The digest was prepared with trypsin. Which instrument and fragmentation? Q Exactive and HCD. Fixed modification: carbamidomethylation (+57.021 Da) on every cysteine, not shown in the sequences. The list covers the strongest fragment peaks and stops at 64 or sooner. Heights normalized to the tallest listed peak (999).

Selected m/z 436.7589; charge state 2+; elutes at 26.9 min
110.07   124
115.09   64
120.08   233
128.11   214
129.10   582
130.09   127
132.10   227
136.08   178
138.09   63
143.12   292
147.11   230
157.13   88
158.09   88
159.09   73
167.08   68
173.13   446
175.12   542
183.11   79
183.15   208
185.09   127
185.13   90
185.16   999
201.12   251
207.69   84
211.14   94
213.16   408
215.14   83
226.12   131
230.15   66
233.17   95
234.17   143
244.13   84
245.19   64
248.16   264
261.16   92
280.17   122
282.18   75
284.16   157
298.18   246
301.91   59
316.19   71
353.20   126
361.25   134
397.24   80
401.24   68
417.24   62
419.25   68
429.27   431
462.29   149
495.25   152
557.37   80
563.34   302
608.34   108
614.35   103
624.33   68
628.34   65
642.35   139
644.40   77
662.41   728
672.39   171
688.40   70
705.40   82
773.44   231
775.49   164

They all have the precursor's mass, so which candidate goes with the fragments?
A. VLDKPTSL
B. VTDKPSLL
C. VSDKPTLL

Answer: B
Matches (b and y ions) = 3 for A, 8 for B and 4 for C.

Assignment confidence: 0.99
Assigned peaks:
132.10	y1
173.13	a2
183.11	b2-H2O
201.12	b2
245.19	y2
429.27	y4
557.37	y5
628.34	b6
672.39	y6
773.44	y7